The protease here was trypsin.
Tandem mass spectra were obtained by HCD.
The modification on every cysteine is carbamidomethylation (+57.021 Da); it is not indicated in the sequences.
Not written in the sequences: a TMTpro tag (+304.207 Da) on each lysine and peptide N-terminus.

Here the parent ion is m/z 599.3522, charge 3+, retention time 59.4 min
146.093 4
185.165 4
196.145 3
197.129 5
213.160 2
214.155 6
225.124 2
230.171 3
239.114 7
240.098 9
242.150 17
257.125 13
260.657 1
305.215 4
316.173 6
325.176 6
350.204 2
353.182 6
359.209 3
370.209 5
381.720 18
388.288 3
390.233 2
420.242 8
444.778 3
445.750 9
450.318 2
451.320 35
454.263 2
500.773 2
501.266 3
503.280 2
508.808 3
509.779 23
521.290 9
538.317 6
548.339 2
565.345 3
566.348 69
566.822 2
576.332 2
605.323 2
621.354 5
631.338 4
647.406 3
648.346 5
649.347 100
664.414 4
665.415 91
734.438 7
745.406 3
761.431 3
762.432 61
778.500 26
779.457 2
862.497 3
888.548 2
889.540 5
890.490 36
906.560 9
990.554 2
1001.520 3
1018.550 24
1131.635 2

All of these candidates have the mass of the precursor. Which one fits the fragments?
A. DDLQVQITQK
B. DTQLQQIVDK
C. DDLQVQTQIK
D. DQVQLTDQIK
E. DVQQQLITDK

B
The counts of b and y ions that match are 3 for A, 12 for B, 3 for C, 2 for D and 3 for E.

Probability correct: 99%
Labelled peaks:
451.320	y1+
566.348	y2+
665.415	y3+
778.500	y4+
906.560	y5+
420.242	b1+
521.290	b2+
649.347	b3+
762.432	b4+
890.490	b5+
1018.550	b6+
1131.635	b7+
548.339	y2-H2O+
647.406	y3-H2O+
888.548	y5-H2O+
889.540	y5-NH3+
444.778	y5-H2O++
508.808	y6-H2O++
565.345	y7-H2O++
503.280	b2-H2O+
631.338	b3-H2O+
745.406	b4-NH3+
1001.520	b6-NH3+
621.354	a3+
734.438	a4+
862.497	a5+
990.554	a6+
185.165	internal IV-CO
213.160	internal IV
214.155	internal QL-CO
242.150	internal QL
257.125	internal QQ
370.209	internal QLQ
305.215	cleaved tag